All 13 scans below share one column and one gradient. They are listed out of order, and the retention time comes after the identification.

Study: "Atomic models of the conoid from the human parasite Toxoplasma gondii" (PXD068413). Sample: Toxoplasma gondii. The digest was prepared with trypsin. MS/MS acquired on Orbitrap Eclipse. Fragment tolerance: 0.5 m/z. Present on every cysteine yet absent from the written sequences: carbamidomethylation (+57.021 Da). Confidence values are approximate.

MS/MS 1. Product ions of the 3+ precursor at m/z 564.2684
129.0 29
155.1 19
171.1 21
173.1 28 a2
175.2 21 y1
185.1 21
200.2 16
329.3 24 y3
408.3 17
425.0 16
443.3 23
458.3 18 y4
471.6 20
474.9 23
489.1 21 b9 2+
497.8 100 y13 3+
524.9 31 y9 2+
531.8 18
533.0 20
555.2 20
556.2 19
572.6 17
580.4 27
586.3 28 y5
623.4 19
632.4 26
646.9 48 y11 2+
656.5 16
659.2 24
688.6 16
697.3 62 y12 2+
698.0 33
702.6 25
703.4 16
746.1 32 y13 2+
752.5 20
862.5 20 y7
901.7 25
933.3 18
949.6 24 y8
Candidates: {"EAPTDEVSFEKEPGR": "very strong"}
Eluted at 35.1 min

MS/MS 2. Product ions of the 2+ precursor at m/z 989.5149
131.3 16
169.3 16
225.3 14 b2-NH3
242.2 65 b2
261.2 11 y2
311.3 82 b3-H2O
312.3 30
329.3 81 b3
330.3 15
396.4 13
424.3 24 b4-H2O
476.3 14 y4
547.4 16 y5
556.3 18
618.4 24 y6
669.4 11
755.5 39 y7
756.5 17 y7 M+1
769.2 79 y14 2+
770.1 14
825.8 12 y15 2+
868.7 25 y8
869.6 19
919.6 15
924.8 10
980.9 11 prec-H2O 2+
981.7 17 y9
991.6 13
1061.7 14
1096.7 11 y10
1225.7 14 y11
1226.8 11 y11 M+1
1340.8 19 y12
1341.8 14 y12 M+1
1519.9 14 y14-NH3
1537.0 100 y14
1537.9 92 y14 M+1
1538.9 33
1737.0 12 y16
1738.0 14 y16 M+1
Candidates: {"IQSLPVDEDILHAASQNK": "very strong"}
Eluted at 67.3 min

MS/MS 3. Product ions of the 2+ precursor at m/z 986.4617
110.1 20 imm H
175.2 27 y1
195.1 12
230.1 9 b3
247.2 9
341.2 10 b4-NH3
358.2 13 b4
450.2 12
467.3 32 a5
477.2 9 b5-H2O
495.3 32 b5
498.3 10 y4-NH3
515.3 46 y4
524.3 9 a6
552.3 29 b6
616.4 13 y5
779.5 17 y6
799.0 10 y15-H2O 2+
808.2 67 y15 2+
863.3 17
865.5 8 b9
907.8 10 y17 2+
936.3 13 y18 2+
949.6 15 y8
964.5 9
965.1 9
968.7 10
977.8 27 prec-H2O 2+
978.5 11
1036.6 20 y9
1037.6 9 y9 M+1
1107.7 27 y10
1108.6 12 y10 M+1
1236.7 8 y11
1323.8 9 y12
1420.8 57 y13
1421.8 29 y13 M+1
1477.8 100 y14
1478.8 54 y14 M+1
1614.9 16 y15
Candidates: {"TGAQHGPSEASGLYTPQDR": "very strong"}
Eluted at 25.1 min

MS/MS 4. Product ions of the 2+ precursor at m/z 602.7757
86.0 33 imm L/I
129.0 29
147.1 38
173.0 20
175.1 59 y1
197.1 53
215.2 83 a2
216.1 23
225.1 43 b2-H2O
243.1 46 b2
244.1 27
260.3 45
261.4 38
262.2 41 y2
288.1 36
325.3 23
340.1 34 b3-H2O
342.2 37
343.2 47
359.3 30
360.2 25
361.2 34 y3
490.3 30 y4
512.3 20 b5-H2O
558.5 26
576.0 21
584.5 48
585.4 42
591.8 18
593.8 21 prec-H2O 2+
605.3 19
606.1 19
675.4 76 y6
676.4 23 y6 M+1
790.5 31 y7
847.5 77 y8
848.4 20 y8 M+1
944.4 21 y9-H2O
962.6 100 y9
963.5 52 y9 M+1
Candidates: {"ELDGDANEVSR": "very strong"}
Eluted at 18.2 min

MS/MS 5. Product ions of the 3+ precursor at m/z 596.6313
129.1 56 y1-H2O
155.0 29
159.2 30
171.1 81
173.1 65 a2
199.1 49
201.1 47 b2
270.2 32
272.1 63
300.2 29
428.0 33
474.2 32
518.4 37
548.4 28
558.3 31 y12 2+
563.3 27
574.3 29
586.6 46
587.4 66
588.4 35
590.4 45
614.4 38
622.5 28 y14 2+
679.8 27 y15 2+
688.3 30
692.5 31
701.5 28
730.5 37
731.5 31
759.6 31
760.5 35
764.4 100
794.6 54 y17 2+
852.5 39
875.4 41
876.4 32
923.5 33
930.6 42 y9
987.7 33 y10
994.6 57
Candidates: {"AEETNAGGAGGAADVEKLK": "very strong"}
Eluted at 24.5 min

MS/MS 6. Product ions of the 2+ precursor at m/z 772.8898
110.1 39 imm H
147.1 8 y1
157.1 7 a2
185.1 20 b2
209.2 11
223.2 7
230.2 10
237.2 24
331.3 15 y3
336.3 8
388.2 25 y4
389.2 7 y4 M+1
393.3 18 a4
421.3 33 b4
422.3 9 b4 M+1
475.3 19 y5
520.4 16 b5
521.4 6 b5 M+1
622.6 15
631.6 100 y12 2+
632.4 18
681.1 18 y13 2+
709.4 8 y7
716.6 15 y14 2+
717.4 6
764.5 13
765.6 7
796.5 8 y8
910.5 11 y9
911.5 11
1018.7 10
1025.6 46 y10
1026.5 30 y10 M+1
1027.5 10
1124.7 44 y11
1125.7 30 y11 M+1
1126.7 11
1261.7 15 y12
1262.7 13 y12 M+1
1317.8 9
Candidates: {"LAVHVDNSSFSGPSK": "very strong"}
Eluted at 36.4 min

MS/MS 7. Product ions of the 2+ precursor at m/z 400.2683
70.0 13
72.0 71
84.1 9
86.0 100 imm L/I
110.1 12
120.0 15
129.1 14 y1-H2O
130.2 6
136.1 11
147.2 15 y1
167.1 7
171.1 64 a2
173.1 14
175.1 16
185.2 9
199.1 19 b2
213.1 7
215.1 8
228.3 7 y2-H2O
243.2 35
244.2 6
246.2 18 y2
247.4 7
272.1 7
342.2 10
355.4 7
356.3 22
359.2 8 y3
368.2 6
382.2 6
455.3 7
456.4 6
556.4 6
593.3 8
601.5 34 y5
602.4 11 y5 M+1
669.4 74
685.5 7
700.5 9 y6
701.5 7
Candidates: {"VVLEIVK": "very strong"}
Eluted at 44.0 min

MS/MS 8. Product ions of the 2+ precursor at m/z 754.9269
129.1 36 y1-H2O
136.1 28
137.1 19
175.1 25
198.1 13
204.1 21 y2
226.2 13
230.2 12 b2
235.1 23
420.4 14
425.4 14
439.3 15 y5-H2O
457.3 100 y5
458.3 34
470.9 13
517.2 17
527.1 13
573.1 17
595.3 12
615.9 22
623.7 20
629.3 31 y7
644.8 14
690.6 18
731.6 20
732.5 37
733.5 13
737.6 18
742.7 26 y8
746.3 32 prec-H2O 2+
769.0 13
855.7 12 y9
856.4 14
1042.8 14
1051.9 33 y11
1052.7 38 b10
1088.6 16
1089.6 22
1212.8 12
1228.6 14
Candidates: {"TKNNPVLLGDPGVGK": "very strong"}
Eluted at 33.3 min

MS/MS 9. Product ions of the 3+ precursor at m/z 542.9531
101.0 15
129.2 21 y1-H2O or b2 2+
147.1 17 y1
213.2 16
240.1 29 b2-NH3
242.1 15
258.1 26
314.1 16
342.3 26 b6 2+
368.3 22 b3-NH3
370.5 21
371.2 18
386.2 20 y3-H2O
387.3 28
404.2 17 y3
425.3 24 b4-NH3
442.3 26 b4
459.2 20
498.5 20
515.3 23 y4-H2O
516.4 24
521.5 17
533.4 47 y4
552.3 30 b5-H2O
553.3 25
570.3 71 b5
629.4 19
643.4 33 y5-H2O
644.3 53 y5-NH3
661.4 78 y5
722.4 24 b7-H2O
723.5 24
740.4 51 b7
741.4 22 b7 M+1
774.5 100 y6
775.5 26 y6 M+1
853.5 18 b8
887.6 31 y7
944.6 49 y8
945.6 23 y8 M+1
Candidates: {"QQQGQLGLLQEQEK": "very strong"}
Eluted at 41.2 min

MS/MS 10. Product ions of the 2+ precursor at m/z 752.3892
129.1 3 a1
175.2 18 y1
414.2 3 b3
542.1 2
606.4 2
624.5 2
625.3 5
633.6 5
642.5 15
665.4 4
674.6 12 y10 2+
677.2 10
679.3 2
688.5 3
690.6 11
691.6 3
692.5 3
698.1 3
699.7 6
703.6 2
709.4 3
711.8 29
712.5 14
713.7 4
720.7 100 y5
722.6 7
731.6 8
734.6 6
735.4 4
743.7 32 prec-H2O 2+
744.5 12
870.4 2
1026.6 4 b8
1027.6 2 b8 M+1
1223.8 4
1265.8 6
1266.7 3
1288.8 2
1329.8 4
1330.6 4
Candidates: {"RQEQELLEM[+15.9949]RR": "strong"}
Eluted at 15.8 min

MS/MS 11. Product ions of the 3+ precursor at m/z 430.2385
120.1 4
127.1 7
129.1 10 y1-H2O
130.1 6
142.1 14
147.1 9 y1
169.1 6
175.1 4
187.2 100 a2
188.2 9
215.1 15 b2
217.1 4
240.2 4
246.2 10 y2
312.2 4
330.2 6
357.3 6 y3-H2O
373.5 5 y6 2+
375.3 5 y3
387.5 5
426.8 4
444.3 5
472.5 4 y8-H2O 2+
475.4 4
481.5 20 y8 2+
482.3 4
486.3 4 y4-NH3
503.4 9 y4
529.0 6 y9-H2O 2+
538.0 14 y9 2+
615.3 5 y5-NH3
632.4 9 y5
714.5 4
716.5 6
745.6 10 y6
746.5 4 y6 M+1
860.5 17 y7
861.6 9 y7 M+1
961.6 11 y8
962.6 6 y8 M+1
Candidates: {"DVLTDLEKEVK": "very strong"}
Eluted at 74.0 min

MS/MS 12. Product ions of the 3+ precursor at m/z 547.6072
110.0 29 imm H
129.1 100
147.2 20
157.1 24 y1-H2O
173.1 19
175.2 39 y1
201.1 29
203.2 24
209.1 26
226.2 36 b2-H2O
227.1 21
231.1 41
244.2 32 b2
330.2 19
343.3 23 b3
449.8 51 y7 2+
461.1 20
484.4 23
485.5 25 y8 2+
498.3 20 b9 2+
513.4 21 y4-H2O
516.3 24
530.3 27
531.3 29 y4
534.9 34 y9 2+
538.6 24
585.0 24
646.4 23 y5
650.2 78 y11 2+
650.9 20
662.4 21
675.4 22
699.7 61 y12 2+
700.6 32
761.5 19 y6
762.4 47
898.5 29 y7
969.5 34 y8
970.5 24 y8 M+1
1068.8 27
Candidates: {"DKVMVVAHDDNIER": "very strong"}
Eluted at 24.5 min

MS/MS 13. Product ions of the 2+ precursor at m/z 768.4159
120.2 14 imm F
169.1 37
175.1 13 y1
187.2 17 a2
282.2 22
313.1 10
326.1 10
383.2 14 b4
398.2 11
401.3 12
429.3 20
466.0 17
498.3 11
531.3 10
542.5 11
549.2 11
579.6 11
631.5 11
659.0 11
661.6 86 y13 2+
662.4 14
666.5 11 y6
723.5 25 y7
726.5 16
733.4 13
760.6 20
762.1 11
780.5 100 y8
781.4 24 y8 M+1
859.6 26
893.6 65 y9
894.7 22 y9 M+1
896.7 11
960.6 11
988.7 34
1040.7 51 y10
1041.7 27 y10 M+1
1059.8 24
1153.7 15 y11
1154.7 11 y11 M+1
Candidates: {"DVPALFLGGGGYTLR": "very strong"}
Eluted at 90.2 min